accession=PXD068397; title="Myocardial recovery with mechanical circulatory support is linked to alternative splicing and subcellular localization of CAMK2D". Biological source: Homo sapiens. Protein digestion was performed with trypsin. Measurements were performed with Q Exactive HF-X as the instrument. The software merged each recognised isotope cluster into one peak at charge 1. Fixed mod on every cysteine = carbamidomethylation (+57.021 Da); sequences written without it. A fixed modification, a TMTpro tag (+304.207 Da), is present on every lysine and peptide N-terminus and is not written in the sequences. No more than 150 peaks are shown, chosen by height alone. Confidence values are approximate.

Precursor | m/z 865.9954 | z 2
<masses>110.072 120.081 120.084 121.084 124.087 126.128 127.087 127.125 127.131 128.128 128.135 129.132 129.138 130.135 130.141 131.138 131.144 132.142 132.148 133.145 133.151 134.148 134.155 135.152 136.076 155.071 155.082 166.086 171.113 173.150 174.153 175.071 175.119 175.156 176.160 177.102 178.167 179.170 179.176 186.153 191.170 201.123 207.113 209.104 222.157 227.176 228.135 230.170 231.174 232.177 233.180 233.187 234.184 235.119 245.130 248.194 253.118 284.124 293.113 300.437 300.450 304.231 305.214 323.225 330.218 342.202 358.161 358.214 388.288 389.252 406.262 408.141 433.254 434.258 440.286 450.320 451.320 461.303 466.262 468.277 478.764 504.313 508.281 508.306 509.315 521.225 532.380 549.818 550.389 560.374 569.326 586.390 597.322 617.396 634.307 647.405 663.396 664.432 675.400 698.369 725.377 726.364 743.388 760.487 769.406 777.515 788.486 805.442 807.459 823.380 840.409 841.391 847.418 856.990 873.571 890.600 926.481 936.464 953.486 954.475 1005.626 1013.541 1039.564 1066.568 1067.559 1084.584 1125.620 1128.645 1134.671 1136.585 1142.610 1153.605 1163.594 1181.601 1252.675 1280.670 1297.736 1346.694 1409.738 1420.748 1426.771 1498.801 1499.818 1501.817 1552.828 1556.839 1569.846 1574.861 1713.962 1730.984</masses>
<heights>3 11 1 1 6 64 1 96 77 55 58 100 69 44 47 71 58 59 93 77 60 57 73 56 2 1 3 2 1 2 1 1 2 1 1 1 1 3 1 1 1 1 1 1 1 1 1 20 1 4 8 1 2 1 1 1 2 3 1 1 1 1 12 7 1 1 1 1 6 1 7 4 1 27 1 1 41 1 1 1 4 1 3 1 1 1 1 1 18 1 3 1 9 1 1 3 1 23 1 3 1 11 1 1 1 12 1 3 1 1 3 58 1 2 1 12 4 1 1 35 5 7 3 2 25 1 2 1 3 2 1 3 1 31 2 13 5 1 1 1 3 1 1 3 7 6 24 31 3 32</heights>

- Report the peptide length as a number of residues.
  Residues: 9.

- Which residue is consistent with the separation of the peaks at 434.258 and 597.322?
  Here the gap is 163.064, a match for tyrosine (Y) with its residue mass of 163.063.

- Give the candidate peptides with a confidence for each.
  EYQ(+0.98)DLLNVK
Reliability: 0.99
Other contenders: nothing close

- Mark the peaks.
  reporter at 126.128 | reporter at 127.125 | reporter at 127.131 | reporter at 128.128 | reporter at 128.135 | reporter at 129.132 | reporter at 129.138 | reporter at 130.135 | reporter at 130.141 | reporter at 131.138 | reporter at 131.144 | reporter at 132.142 | reporter at 132.148 | reporter at 133.145 | reporter at 133.151 | reporter at 134.148 | reporter at 134.155 | reporter at 135.152 | imm. Y at 136.076 | int. LL at 227.176 | int. LN at 228.135 | int. YQ(+0.98) at 293.113 | tag ion at 305.214 | int. DLL at 342.202 | int. Q(+0.98)DL at 358.161 | a1 at 406.262 | int. YQ(+0.98)D at 408.141 | b1 at 434.258 | int. LLNV at 440.286 | y1 at 451.320 | int. YQ(+0.98)DL at 521.225 | y2-H2O at 532.380 | y2 at 550.389 | a2 at 569.326 | b2 at 597.322 | y3-NH3 at 647.405 | y3 at 664.432 | a3 at 698.369 | b3 at 726.364 | y4-NH3 at 760.487 | y4 at 777.515 | b4-H2O at 823.380 | b4 at 841.391 | parent-H2O^2+ at 856.990 | y5-NH3 at 873.571 | y5 at 890.600 | a5 at 926.481 | b5-H2O at 936.464 | b5 at 954.475 | y6 at 1005.626 | a6 at 1039.564 | b6 at 1067.559 | y7 at 1134.671 | a7 at 1153.605 | b7-H2O at 1163.594 | b7 at 1181.601 | a8 at 1252.675 | b8 at 1280.670 | y8 at 1297.736 | parent at 1730.984

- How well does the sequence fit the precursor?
  Computed m/z 865.9947, giving +0.9 ppm error.

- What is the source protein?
  Alpha-internexin (INA, Q16352), residues 378 to 386 (shared; other genes: 6).